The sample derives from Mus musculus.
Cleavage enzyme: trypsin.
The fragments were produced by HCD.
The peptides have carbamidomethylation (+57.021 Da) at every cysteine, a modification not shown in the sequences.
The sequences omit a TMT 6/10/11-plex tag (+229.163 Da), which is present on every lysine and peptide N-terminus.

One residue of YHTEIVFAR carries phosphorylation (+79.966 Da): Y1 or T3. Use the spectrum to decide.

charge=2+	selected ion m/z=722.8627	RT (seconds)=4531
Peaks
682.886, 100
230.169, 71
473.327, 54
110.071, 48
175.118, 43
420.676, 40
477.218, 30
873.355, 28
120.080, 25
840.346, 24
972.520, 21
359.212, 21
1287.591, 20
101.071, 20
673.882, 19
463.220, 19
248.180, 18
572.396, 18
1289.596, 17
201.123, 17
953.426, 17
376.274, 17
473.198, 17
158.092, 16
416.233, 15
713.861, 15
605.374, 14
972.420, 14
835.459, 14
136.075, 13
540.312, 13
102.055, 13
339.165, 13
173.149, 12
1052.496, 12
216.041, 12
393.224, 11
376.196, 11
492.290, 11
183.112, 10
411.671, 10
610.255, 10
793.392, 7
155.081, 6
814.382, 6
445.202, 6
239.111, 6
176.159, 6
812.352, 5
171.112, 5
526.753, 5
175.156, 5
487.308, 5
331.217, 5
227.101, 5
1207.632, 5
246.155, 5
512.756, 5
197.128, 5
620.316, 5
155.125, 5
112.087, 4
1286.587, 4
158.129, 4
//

The modification is assigned to Y1: Y[+79.9663]HTEIVFAR. Y1 fits b1 at 473.198, y7 at 835.459 and y8 at 972.520; the alternative, T3, fails to.

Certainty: 99%
Assigned peaks: Imm-E (102.055), Imm-H (110.071), Imm-R-17 (112.087), Imm-F (120.080), Imm-Y (136.075), y1-17 (158.092), y1 (175.118), Imm-Y(ph) (216.041), whole tag (230.169), internal HT (239.111), y2 (246.155), y3-17 (376.196), y3 (393.224), b4-18^2+ (411.671), b4^2+ (420.676), a1 (445.202), b1 (473.198), b5^2+ (477.218), y4 (492.290), b6^2+ (526.753), y5 (605.374), b2 (610.255), p-18^2+ (713.861), a4 (812.352), y7 (835.459), b4 (840.346), b5 (953.426), y8 (972.520), b6 (1052.496)